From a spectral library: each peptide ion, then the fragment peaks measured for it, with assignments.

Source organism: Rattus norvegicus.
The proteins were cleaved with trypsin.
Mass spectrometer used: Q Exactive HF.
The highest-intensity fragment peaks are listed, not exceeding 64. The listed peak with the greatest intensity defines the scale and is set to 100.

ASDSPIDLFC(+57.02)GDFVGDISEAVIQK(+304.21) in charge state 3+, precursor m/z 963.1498
120.081,18.5 (imm. F)
141.066,4.7 (b2-H2O)
183.149,4.2
185.165,4.1
201.123,4.9 (int IS)
217.082,11.1 (int SE)
230.170,5.7
272.124,4.6 (int VGD)
288.119,13.1 (int SEA)
305.214,7.0 (intact tag)
323.172,3.9
326.171,14.3 (int PID)
333.086,6.5 (int C(+57.02)GD)
355.162,4.8
361.135,9.1 (b4)
387.187,5.0 (int SEAV)
388.288,5.9
413.203,5.1 (int DSPI)
418.298,4.6
419.191,5.5 (int GDFV)
451.320,81.8 (y1)
458.188,6.1 (b5)
480.154,9.6 (int FC(+57.02)GD)
553.262,4.2 (b6-H2O)
561.368,12.9 (y2-H2O)
562.351,36.5 (y2-NH3)
571.272,10.7 (b6)
579.222,6.0
579.378,99.8 (y2)
581.358,8.0
657.426,3.8
668.287,7.5 (b7-H2O)
686.299,14.1 (b7)
692.463,100.0 (y3)
694.443,12.0
708.266,3.9
726.291,4.6
751.271,11.3
781.373,12.3 (b8-H2O)
783.472,4.8
791.531,32.2 (y4)
799.383,27.1 (b8)
855.334,3.9
862.568,16.8 (y5)
898.339,10.8
918.398,6.6
928.441,9.9 (b9-H2O)
946.452,20.1 (b9)
954.402,5.5
991.611,7.2 (y6)
1011.424,7.2
1048.582,3.6
1065.471,4.1
1078.643,14.1 (y7)
1106.483,9.0 (b10)
1126.449,4.0
1164.538,3.8
1278.530,16.9 (b12)
1336.588,7.0
1363.775,4.9 (y10)
1407.589,5.0 (b13-H2O)
1425.600,18.0 (b13)
1524.667,9.2 (b14)
1696.716,12.5 (b16)
ID confidence: firm, 99%

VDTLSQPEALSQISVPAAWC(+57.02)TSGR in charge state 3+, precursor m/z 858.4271
141.102,4.0 (int PA-CO)
169.097,5.4 (int PA)
215.102,2.4 (b2)
216.098,4.7 (int SQ)
227.103,2.9 (int PE)
230.170,5.5
240.134,4.0 (int PAA)
298.140,10.1 (b3-H2O)
305.214,3.3
311.171,2.8
316.150,6.0 (b3)
383.229,2.9
411.223,5.7 (b4-H2O)
434.257,7.0
451.320,4.5
480.245,2.2
495.220,2.8
498.255,3.9 (b5-H2O)
533.325,5.5
565.363,9.1
580.250,5.0 (y5)
608.302,5.3
626.315,8.9 (b6-H2O)
644.324,4.3 (b6)
680.390,7.8
719.404,4.0
739.396,2.4
766.330,7.9 (y6)
779.458,6.3
808.418,4.6
837.366,11.4 (y7)
908.404,8.1 (y8)
923.443,2.7 (b9-H2O)
941.456,3.6 (b9)
942.524,6.9
988.430,3.6 (y9-NH3)
1005.038,2.4
1005.456,100.0 (y9)
1005.527,2.4
1030.551,3.5
1053.546,4.4
1094.490,2.4
1104.524,6.0 (y10)
1178.623,3.5
1186.675,5.2
1191.555,17.4 (y11)
1240.687,3.2
1304.639,3.7 (y12)
1333.743,3.8
1347.725,3.3
1387.754,2.2
1390.764,9.1
1475.855,2.5
1503.849,8.9
1631.906,12.9
1766.973,2.6
1794.970,5.7
2041.112,2.3
2139.156,4.5
2262.178,4.1
2400.277,6.6
2417.298,38.8
2556.396,3.1
2573.420,22.7
ID confidence: firm, 99%

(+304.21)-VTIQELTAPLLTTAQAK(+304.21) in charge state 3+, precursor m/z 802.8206
110.071,26.9
120.081,81.5
136.076,44.9
183.149,16.1
197.128,9.1
211.144,16.8
230.170,19.0
244.093,9.3
305.214,22.7 (intact tag)
323.225,20.5
388.288,10.4
404.283,19.9 (b1)
451.320,100.0 (y1)
505.330,14.3 (b2)
521.289,10.8
522.357,25.6 (y2)
533.325,11.0
548.373,56.8
562.352,27.9
579.378,34.0
606.378,15.8
618.415,21.1 (b3)
633.391,9.3 (y3-NH3)
650.332,15.3
650.416,12.3 (y3)
662.367,9.1
719.462,25.6
721.454,19.5 (y4)
742.442,57.8
746.474,31.1 (b4)
777.395,46.2
797.399,13.1
821.469,16.9
832.546,11.3
875.516,42.4 (b5)
890.478,17.5
923.550,12.7 (y6)
926.460,9.9
988.600,17.1 (b6)
1005.506,28.0
1038.542,33.4
1071.636,23.4 (b7-H2O)
1089.649,20.8 (b7)
1133.564,38.9
1142.674,21.2 (b8-H2O)
1147.608,9.2
1160.684,14.4 (b8)
1175.601,22.9
1246.648,14.8
1276.649,18.3
1372.680,16.8
1390.690,33.0
1461.767,9.0
1489.762,36.7
1604.812,43.5
1701.806,9.0
1718.829,30.8
1775.850,17.8
1841.860,9.4
1848.906,29.8
1858.886,31.3
1876.896,9.8
1987.927,23.3
2005.941,31.0
ID confidence: firm, 99%

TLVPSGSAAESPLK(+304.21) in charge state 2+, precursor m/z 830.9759
110.071,5.3
136.076,2.4
138.055,3.3
157.097,3.9 (int PS-CO)
175.119,2.1
185.092,6.4 (int PS)
187.144,33.8 (a2)
215.139,46.6 (b2)
224.103,5.4 (int PSG-H2O)
228.134,2.1
230.170,5.4
242.114,6.6 (int PSG)
285.119,2.4
301.151,1.9
305.214,5.1 (intact tag)
311.135,7.7
314.207,3.2 (b3)
323.225,6.0
329.145,11.6 (int PSGS)
331.232,2.2
364.162,4.0
372.188,4.3
382.172,8.7
388.289,4.3
400.183,9.2 (int PSGSA)
443.225,5.6
451.320,34.1 (y1)
453.209,5.5
471.220,11.6 (int PSGSAA)
554.256,2.5
564.404,7.6 (y2)
572.267,3.6
579.378,5.6
582.251,4.6
600.262,11.7
622.384,2.0
660.454,2.9
661.457,100.0 (y3)
669.284,5.5
687.294,11.9
706.394,3.4
723.909,3.3 (y12²⁺)
730.479,3.0 (y4-H2O)
747.486,1.8
748.489,66.1 (y4)
843.452,2.8
859.520,7.9 (y5-H2O)
877.531,29.3 (y5)
897.430,2.5
948.568,29.8 (y6)
1019.605,13.1 (y7)
1084.597,2.6
1106.637,6.6 (y8)
1163.660,8.8 (y9)
1170.605,3.0
1186.604,2.7
1190.621,4.6
1192.625,4.4 (b13-H2O)
1212.646,2.1
1232.681,2.3 (y10-H2O)
1250.691,8.4 (y10)
1311.724,2.5
1329.734,13.3 (y11-H2O)
1347.744,61.1 (y11)
ID confidence: firm, 99%

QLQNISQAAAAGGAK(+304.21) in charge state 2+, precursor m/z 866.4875
196.144,4.9
197.128,12.5
198.087,4.4 (int SQ-H2O)
200.139,5.6 (int NI-CO)
214.155,13.3 (a2)
216.098,3.7 (int SQ)
224.139,8.8 (b2-H2O)
225.123,7.9 (b2-NH3)
226.082,5.9
228.134,4.0 (int NI)
230.170,8.3
242.150,14.7 (b2)
243.109,20.4 (int QN)
294.145,4.4
305.214,5.6 (intact tag)
311.172,7.7
339.167,6.9
352.198,10.3 (b3-H2O)
353.182,28.0 (b3-NH3)
356.193,17.3 (int LQN)
370.208,18.8 (b3)
384.188,3.6
388.288,4.9
408.189,3.7
422.203,13.5
425.215,3.8
426.197,3.6
439.230,12.1
450.197,5.1
451.320,41.1 (y1)
466.241,12.3 (b4-H2O)
467.224,29.5 (b4-NH3)
469.277,4.2 (int LQNI)
484.252,17.2 (b4)
522.357,15.9 (y2)
535.286,8.7
551.330,3.6
552.312,11.5
569.341,5.1 (a5)
579.325,7.3 (b5-H2O)
579.378,30.0 (y3)
580.308,42.1 (b5-NH3)
597.335,8.2 (b5)
625.292,5.6
636.400,100.0 (y4)
650.312,5.5
667.340,8.1 (b6-NH3)
684.366,3.9 (b6)
707.437,82.1 (y5)
777.390,4.1
778.474,79.7 (y6)
794.415,6.3 (b7-H2O)
849.511,73.7 (y7)
883.462,3.6 (b8)
920.548,58.0 (y8)
1007.524,4.0 (b10-H2O)
1031.582,11.0 (y9-NH3)
1048.606,19.6 (y9)
1117.626,6.2 (y10-H2O)
1135.639,76.4 (y10)
1248.723,10.5 (y11)
1362.766,10.0 (y12)
1557.832,6.6
1713.955,12.5
ID confidence: firm, 99%

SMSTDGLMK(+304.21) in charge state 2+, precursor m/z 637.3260
110.071,7.3
116.070,2.1
143.081,37.3
143.118,1.7
161.092,4.9 (int ST-CO)
171.076,11.8 (int ST-H2O)
175.119,2.0
189.087,6.1 (int ST)
191.085,38.9 (a2)
217.082,3.4 (int TD)
219.080,22.2 (b2)
230.170,13.9
232.177,2.7
233.180,3.4
240.134,1.6
259.147,4.0
274.103,8.7 (int TDG)
286.103,7.7 (int STD-H2O)
286.139,6.6 (int DGL)
288.101,9.4 (b3-H2O)
304.114,4.1 (int STD)
305.214,9.9 (intact tag)
306.112,6.3 (b3)
323.225,4.0
325.115,4.0
341.181,3.1
343.124,5.3
359.192,2.8
361.135,5.7 (int STDG)
371.138,2.4
374.174,1.8
388.288,7.0
389.148,2.6 (b4-H2O)
399.152,1.7
410.203,3.1
428.214,2.5
438.198,3.8
446.224,4.9
450.316,2.1
451.320,77.4 (y1)
456.208,2.8
461.304,1.6
474.218,2.7
486.163,2.1
504.176,1.8 (b5-H2O)
522.357,4.3
543.187,2.3
561.197,3.3 (b6-H2O)
581.357,2.4
582.360,100.0 (y2)
590.248,1.7
605.395,2.0
620.373,3.0
695.444,15.2 (y3)
752.465,37.7 (y4)
800.387,1.9
806.420,1.7
849.483,1.9 (y5-H2O)
867.492,22.4 (y5)
968.540,7.2 (y6)
1019.550,2.0
1055.572,7.7 (y7)
1261.703,1.6
1272.780,74.5
ID confidence: firm, 99%